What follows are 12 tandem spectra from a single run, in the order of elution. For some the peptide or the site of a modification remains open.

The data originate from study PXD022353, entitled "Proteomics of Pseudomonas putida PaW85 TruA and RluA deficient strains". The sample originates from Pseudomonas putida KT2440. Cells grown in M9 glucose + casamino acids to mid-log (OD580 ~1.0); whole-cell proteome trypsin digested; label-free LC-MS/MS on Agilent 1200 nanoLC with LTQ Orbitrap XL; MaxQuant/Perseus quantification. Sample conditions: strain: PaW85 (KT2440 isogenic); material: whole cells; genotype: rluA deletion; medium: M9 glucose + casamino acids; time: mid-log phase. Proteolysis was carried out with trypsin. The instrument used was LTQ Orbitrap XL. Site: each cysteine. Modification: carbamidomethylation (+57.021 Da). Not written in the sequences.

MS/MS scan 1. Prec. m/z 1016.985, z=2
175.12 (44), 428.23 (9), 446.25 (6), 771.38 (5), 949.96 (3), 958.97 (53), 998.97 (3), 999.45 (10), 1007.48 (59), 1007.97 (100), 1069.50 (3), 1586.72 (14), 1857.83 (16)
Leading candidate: DYLKHNPSNPSFADRDR with an M+1 precursor [90%]
Calculated mass: 2030.9559 Da
Bonds covered: 5 of 16
Residues the ladder does not order: Y2-N6, P7-N9, P10-D14, R15-D16
Fragment assignments: p-NH3 2+ 1007.97, p-H2O 2+ 1007.48, y16 2+ 958.97, y1 175.12, b16 1857.83, b14 1586.72, y3-H2O 428.23, y3 446.25, b6 771.38, b9 1069.50, y16-H2O 2+ 949.96

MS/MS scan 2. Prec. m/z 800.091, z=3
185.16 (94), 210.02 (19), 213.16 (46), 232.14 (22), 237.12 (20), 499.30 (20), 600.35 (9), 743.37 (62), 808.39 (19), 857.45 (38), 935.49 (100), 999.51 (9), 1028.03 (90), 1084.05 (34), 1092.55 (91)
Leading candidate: VLEGQGVTLRDSQGQDITPVQR with an M+2 precursor [90%]
Calculated mass: 2395.2455 Da
Bonds covered: 7 of 21
Residues the ladder does not order: V1-L2, G6-V7, T8-I17, P19-R22
Fragment assignments: y17 2+ 935.49, a2 185.16, y20 2+ 1092.55, y19 2+ 1028.03, b2 213.16, y15 2+ 857.45, y20-NH3 2+ 1084.05, y4 499.30, y18 2+ 999.51, y5 600.35

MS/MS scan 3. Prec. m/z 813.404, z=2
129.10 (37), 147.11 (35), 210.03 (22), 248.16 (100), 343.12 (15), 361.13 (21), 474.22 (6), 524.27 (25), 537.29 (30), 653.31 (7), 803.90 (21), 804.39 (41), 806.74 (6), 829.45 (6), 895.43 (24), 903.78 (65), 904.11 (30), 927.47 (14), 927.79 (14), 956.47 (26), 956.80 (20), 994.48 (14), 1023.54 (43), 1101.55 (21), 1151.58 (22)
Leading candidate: GSSELQKEIEFETK with an M+1 precursor [60%]; alternatively SSGELQKEIEFETK with an M+1 precursor [40%]
Fragment assignments, assuming the first: y2 248.16, y8 1023.54, p-NH3 2+ 804.39, y1-H2O 129.10, y1 147.11, y4 524.27, y7 895.43, y9 1151.58, p-H2O 2+ 803.90, b10 1101.55, b4 361.13, b4-H2O 343.12, y5 653.31, b5 474.22

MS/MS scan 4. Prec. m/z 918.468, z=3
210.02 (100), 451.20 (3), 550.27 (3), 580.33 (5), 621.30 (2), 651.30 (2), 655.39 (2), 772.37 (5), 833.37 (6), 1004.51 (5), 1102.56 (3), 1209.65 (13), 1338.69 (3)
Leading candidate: ANQHVFNQPAGHLEPNETLPQAALR with an M+1 precursor [90%]
Calculated mass: 2751.3841 Da
Bonds covered: 6 of 24
Residues the ladder does not order: A1-H4, F6-H12, P15-L19, P20-R25
Fragment assignments: y11 1209.65, b14 2+ 772.37, b5 550.27, y12 1338.69, b4 451.20, b12 2+ 651.30, y6 655.39

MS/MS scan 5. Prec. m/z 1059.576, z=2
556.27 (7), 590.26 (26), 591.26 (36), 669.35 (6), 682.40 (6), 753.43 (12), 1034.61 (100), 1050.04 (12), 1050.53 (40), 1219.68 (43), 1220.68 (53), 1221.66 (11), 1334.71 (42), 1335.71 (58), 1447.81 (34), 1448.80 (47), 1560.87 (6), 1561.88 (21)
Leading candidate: LGEQGALLDGQPLAASGHLIR with an M+2 precursor [90%]
Calculated mass: 2115.1437 Da
Bonds covered: 7 of 20
Residues the ladder does not order: L1-A6, G10-Q11, P12-A14, S16-R21
Fragment assignments: y10 1034.61, y13 13C 1335.71, y12 13C 1220.68, y14 13C 1448.80, y12 1219.68, y13 1334.71, y14 1447.81, y15 13C 1561.88, p-NH3 2+ 1050.04, y7 753.43, b6 556.27, b7 669.35, y15 1560.87, y6 682.40

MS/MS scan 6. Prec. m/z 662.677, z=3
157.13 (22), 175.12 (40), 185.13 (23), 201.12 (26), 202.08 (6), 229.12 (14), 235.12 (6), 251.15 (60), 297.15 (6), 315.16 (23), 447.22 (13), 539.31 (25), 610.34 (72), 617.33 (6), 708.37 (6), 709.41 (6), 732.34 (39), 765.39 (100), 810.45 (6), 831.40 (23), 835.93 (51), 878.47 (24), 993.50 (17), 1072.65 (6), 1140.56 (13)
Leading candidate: NSLPPAVYQALVNNSNQR with an M+1 precursor [90%]
Calculated mass: 1984.0126 Da
Bonds covered: 5 of 17
Residues the ladder does not order: N1-S2, P4-L11, N13-Q17
Fragment assignments: y15 2+ 835.93, y1 175.12, y6 732.34, y7 831.40, b3 315.16, b3-H2O 297.15, b2 202.08

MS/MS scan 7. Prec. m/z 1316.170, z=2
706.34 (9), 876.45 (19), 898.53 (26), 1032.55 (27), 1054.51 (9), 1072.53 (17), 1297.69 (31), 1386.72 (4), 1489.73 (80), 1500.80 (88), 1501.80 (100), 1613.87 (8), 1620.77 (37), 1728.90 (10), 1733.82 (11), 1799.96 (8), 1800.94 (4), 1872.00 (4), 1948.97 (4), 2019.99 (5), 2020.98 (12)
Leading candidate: IQAQAVASQIMPLGNITQMTTEER with an M+1 precursor [60%]; alternatively QVM[+15.9949]DTLGAADIPYNVEPNSGALLVK [15%]
Fragment assignments, assuming the first: y13 1489.73, y14 1620.77, y18 13C 2020.98, y15 1733.82, y18 2019.99, y17 1948.97

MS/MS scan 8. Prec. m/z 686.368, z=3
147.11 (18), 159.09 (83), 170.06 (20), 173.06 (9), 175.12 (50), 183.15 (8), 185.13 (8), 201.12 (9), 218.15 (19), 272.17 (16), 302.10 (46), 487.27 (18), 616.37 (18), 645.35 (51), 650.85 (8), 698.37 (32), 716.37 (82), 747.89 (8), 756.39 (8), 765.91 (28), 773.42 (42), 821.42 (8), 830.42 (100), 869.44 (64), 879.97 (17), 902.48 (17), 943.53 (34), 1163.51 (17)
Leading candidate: LAGTPLASWSQGLQAQLDAK with an M+2 precursor [90%]
Calculated mass: 2054.0797 Da
Bonds covered: 7 of 19
Residues the ladder does not order: L1-A2, G3-A7, S8-Q11, G12-L13, A15-D18
Fragment assignments: imm(W) 159.09, y13 2+ 716.37, y6 645.35, y7 773.42, y9 943.53, y2 218.15, y1 147.11, y2-NH3 201.12, b2 185.13, y7-NH3 756.39

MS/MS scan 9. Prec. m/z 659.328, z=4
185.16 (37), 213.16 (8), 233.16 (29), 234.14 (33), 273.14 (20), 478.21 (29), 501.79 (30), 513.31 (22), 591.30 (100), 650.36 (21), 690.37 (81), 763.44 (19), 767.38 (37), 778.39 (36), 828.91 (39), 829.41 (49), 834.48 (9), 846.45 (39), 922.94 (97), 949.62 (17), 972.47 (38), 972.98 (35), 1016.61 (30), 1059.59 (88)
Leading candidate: NWAESDRIRDQLTAMGVVLEDSK with an M+1 precursor [65%]; alternatively NWAESDRIRDQITAMGVVLEDSK with an M+1 precursor [25%]
Fragment assignments, assuming the first: y5 591.30, b16 2+ 922.94, y6 690.37, b14 2+ 13C 829.41, y8 846.45, b14 2+ 828.91, b8 972.47, int VL-CO 185.16, y21 3+ 778.39, y2 234.14, y4 478.21, a2 273.14, int VL 213.16

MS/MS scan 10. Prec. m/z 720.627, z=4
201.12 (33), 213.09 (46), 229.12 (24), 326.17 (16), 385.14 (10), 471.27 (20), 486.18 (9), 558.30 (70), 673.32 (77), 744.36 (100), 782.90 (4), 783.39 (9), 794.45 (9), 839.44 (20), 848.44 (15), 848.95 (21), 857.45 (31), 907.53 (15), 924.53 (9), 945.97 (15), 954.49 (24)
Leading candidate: QKFPDIGWHSLSVSLPDLLADSPQAR with an M+2 precursor [85%]
Calculated mass: 2876.4821 Da
Bonds covered: 7 of 25
Residues the ladder does not order: Q1-L15, P16-D17, P23-R26
Fragment assignments: y7 744.36, y6 673.32, y5 558.30, int PD 213.09, int SL 201.12, y8 857.45, int DI 229.12, b17 2+ 954.49, b15 2+ 13C 848.95, y4 471.27, y8-H2O 839.44, int PDI 326.17, b17-NH3 2+ 945.97, b15 2+ 848.44, b14-NH3 2+ 783.39, b14-H2O 2+ 782.90

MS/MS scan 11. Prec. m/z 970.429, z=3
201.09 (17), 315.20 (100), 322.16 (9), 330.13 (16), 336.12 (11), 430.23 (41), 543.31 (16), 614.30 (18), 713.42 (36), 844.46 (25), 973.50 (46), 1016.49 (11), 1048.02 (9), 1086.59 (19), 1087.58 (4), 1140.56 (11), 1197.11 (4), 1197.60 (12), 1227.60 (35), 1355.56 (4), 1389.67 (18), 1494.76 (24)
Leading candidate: NGSGNYGYNAATGEYGDMIEMGILDPAK with an M+1 precursor [45%]; alternatively QGSGNYGYNAASGEYGDMIEMGILDPAK with an M+1 precursor [40%]
Fragment assignments, assuming the first: y3 315.20, y9 973.50, y4 430.23, y7 713.42, y8 844.46, y10 1086.59, y13 1389.67, y5 543.31, int YGD 336.12

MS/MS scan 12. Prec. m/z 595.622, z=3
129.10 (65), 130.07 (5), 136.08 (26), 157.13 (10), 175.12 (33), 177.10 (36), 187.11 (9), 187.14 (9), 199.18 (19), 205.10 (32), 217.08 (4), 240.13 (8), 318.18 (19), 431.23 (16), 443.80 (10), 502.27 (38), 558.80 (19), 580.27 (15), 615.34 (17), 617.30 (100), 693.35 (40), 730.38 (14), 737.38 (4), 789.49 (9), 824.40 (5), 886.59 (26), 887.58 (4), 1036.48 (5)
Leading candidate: DVVHELMETLDAQQR with an M+1 precursor [90%]
Calculated mass: 1782.8570 Da
Bonds covered: 8 of 14
Residues the ladder does not order: D1-E5, E8-T9
Fragment assignments: y5 617.30, b6 693.35, y4 502.27, y1 175.12, y3 431.23, b5 580.27, y6 730.38, a2 187.11, b9-H2O 1036.48, b7 824.40